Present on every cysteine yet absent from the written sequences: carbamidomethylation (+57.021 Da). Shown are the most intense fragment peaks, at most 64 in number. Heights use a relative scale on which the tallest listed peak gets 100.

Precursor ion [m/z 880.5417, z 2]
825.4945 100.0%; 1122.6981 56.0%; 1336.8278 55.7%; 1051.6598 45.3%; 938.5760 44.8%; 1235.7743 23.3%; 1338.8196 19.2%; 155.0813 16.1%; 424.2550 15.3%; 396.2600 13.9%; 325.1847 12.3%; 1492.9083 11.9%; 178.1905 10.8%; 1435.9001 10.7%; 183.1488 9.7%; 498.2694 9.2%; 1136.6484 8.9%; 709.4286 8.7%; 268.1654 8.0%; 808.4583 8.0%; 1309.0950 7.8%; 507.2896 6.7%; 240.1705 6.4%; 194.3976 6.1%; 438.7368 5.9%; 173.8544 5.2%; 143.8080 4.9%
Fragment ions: 825.4945 = y7 | 1122.6981 = y10 | 1336.8278 = y12 | 1051.6598 = y9 | 938.5760 = y8 | 1235.7743 = y11 | 155.0813 = b2 | 424.2550 = b5 | 396.2600 = a5 | 325.1847 = b4 | 1492.9083 = y14 | 1435.9001 = y13 | 709.4286 = b8 | 268.1654 = b3 | 507.2896 = b6-H2O | 240.1705 = a3
Top candidate: GPIGVTLALLPLLQQAR (0.99)
Modified residues: none
Intensity explained: 82%
Backbone bonds with an ion: 9 of 16
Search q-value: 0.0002
Protein match: Retinol dehydrogenase 5 (RDH5, Q92781)
Termini: one end was not made by the enzyme
Order not shown by the fragments: G1-P2, P11-R17

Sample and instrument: Sample from Homo sapiens. Sample conditions: material: retinal pigment epithelium, organelle-enriched fraction; clinical group: no AMD (Minnesota Grading System stage 1). Proteins were subjected to digestion with trypsin. Measurements were performed with Orbitrap Fusion Lumos as the instrument.